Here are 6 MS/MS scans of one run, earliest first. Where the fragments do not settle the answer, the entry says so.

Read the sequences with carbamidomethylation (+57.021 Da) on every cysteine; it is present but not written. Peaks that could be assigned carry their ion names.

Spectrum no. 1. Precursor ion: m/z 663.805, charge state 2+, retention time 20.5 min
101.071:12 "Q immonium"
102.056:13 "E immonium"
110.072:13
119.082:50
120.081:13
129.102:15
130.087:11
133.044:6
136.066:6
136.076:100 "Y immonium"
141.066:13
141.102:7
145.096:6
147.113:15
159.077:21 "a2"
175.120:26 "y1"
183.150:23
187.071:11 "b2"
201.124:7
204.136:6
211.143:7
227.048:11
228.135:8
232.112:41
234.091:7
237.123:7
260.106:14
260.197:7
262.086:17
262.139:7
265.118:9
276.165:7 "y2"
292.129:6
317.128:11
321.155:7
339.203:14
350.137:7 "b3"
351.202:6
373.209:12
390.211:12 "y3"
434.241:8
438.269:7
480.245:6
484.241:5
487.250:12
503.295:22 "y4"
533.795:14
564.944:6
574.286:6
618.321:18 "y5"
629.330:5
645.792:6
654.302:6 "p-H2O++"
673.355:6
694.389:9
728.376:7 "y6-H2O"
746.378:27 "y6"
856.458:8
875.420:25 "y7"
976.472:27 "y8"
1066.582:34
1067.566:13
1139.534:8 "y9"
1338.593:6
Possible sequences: {"GEYTEQDLNTR at M+1": "99%"}
Share of listed intensity explained: 40%; Backbone bonds with an ion: 9 of 10; Residues whose order the peaks leave open: G1-E2

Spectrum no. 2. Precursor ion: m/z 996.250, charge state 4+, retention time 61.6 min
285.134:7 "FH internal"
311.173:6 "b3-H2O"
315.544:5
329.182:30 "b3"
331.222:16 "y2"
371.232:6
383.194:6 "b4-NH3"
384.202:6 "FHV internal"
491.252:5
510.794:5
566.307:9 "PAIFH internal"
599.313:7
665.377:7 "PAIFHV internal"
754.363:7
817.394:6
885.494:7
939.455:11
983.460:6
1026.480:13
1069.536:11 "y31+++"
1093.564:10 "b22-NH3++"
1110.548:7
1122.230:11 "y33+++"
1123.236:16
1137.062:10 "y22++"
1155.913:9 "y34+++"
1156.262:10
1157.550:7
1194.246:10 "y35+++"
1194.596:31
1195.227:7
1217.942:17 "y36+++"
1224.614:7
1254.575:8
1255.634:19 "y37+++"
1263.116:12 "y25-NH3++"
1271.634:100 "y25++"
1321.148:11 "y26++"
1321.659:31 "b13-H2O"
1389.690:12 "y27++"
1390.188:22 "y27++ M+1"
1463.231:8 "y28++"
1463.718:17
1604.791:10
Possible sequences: {"SQLADTSAPAIFHVPTAPADIVTEGEGSTVGQGSEIDRR at M+2": "90%"}
Share of listed intensity explained: 66%; Backbone bonds with an ion: 12 of 38; Residues whose order the peaks leave open: S1-Q2, S7-A8, P9-I11, P15-A17, P18-D37

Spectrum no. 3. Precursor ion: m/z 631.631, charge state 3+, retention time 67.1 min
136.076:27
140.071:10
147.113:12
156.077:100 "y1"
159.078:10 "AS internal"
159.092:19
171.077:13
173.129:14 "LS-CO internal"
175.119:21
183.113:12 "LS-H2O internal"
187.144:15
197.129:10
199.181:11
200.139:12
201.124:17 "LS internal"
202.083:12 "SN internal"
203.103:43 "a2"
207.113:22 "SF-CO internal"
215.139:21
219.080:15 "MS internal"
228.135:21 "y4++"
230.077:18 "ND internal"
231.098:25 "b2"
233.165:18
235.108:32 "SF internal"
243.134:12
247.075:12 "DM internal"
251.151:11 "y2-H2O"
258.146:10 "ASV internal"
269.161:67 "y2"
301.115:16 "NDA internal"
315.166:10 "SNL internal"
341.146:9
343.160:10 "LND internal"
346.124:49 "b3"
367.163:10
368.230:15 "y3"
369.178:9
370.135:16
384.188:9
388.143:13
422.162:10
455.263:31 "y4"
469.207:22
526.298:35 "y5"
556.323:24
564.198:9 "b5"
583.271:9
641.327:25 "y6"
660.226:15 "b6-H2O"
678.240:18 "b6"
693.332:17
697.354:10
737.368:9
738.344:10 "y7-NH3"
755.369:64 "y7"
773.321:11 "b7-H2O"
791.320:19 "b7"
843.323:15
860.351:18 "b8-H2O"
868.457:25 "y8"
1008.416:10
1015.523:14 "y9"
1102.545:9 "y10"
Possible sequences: {"TEDMSNLSFLNDASVLH": "99%"}
Share of listed intensity explained: 68%; Backbone bonds with an ion: 14 of 16; Residues whose order the peaks leave open: T1-E2, M4-S5

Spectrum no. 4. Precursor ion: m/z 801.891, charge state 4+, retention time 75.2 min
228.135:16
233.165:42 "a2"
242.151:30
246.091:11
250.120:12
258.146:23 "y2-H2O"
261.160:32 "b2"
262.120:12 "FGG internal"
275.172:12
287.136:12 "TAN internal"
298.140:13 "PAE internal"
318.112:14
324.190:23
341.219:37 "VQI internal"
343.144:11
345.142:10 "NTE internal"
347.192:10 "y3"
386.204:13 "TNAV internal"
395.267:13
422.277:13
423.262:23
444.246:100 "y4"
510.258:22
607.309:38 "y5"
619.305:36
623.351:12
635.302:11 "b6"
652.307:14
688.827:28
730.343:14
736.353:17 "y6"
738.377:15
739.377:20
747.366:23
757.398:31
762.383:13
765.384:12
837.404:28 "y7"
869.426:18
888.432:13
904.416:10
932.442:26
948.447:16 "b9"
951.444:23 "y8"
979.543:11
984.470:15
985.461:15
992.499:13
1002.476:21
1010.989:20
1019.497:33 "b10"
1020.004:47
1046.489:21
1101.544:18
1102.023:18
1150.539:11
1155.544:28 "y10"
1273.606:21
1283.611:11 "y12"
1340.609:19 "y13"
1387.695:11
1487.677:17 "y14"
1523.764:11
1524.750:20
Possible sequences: {"LFASDTANQAATNAVQIFGGAGFNTEYPAEK at M+1": "90%"}
Share of listed intensity explained: 42%; Backbone bonds with an ion: 14 of 30; Residues whose order the peaks leave open: L1-F2, A3-T6, A7-Q9, A11-I17, G20-A21, G22-F23, A29-K31

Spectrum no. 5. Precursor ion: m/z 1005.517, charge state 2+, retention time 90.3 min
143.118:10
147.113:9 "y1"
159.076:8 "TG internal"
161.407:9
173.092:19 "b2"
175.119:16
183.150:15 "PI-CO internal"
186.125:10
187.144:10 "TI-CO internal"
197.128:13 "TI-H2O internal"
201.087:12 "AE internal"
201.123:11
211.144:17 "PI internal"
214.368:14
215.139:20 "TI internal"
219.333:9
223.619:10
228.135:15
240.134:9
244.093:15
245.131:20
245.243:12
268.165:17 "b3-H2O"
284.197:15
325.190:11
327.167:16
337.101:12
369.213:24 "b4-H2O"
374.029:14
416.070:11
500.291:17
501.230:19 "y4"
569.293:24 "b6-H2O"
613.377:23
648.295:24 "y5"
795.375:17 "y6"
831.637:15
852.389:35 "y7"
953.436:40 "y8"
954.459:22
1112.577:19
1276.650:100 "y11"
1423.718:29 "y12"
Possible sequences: {"ATITAEFPILTGFFQN(-nh3)EK": "55%", "ATITAEFPILTGFFQ(-nh3)NEK": "20%"}

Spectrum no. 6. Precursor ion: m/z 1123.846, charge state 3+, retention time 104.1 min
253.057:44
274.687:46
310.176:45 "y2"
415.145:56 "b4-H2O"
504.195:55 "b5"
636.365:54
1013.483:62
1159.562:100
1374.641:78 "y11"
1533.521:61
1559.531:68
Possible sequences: {"DSTEAVQYDIEQLMEELTDSNENLQYYK at M+1": "55%"}

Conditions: The protease used was trypsin. Acquired with HCD fragmentation.